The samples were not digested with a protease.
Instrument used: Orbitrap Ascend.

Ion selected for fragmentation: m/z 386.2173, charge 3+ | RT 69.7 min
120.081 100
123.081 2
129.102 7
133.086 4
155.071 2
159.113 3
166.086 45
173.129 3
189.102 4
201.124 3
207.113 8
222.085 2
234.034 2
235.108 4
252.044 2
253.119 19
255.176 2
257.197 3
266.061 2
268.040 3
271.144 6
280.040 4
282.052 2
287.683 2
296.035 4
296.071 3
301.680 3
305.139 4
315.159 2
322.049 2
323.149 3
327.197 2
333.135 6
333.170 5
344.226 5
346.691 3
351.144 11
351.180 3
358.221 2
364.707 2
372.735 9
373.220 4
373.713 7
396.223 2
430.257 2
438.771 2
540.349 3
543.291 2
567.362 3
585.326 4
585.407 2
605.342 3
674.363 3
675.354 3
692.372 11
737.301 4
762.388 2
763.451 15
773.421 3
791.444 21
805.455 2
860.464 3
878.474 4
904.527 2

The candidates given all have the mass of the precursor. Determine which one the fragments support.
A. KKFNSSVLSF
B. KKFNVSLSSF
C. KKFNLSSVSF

Candidate A. Count the b and y ions that match: 10 for A, 5 for B and 6 for C.

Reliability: very strong
Peaks accounted for:
| m/z | ion |
|---|---|
| 120.081 | imm F |
| 129.102 | b2^2 |
| 166.086 | y1 |
| 173.129 | int. LS-28 |
| 201.124 | int. LS |
| 235.108 | y2-18 |
| 253.119 | y2 |
| 257.197 | b2 |
| 346.691 | b6^2 |
| 396.223 | b7^2 |
| 605.342 | b5 |
| 674.363 | b6-18 |
| 692.372 | b6 |
| 763.451 | a7 |
| 791.444 | b7 |
| 904.527 | b8 |